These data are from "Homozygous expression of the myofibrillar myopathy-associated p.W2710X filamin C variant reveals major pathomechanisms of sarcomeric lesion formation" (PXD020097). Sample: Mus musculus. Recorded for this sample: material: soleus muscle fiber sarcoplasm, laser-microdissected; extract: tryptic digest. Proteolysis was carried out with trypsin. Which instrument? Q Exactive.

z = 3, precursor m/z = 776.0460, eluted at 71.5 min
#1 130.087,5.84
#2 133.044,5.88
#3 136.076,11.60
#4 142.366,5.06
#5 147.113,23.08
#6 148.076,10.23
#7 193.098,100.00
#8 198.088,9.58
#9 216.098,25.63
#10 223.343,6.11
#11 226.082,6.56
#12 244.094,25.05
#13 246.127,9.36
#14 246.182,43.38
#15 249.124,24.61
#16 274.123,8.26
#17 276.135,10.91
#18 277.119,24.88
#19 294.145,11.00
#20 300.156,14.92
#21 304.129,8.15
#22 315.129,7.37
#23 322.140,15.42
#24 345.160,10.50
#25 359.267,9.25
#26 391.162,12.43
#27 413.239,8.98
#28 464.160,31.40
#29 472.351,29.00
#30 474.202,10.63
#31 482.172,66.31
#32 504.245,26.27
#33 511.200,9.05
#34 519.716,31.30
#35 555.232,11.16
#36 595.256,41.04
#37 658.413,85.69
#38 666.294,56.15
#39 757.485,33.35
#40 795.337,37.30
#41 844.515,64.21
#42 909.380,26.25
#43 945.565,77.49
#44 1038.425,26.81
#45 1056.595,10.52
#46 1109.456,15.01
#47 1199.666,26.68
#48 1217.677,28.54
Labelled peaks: 130.087 [y1-NH3], 133.044 [imm(C(cam))], 136.076 [imm(Y)], 147.113 [y1], 193.098 [a1], 198.088 [int SQ-H2O], 216.098 [int SQ], 226.082 [int EN-H2O], 244.094 [int EN], 246.127 [int C[Carbamidomethyl]L-CO], 246.182 [y2], 274.123 [int C[Carbamidomethyl]L], 294.145 [a2], 300.156 [int GEL], 304.129 [b2-H2O], 315.129 [int AEN], 322.140 [b2], 345.160 [int C[Carbamidomethyl]LA], 359.267 [y3], 413.239 [int GELI], 464.160 [b3-H2O], 472.351 [y4], 474.202 [int C[Carbamidomethyl]LAE], 482.172 [b3], 595.256 [b4], 658.413 [y6], 666.294 [b5], 757.485 [y7], 795.337 [b6], 844.515 [y8], 909.380 [b7], 945.565 [y9], 1038.425 [b8], 1056.595 [y10-NH3], 1109.456 [b9], 1199.666 [y12-H2O], 1217.677 [y12]
Assignment: [Carbamidomethyl]-YTC[Carbamidomethyl]LAENEAGSQTSVGELIVK
Est. probability: 75%
Precursor neutral mass: 2325.116 Da